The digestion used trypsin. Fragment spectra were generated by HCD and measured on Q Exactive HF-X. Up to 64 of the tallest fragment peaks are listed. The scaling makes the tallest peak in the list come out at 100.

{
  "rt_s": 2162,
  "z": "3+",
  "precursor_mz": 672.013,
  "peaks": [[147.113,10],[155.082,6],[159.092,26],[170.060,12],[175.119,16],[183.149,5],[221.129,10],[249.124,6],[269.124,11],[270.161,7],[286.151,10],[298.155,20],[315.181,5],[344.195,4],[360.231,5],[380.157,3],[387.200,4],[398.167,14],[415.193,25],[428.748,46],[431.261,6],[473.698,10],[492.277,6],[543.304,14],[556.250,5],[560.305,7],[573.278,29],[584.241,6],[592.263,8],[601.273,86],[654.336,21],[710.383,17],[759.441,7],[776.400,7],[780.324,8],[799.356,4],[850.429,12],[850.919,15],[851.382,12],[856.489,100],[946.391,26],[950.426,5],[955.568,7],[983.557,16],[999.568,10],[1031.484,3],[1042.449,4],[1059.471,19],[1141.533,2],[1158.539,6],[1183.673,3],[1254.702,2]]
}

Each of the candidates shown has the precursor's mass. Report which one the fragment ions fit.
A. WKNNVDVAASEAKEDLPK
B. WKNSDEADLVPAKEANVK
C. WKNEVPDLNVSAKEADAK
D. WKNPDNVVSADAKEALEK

B

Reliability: confident, 99%
Identified fragments: 147.113: y1, 360.231: y3, 431.261: y4, 560.305: y5, 759.441: y7, 856.489: y8, 428.748: y8²⁺, 955.568: y9, 1183.673: y11, 1254.702: y12, 850.429: y16²⁺, 315.181: b2, 946.391: b8, 473.698: b8²⁺, 1059.471: b9, 1158.539: b10, 298.155: b2-NH3, 1042.449: b9-NH3, 1141.533: b10-NH3, 1031.484: a9, 159.092: imm(W)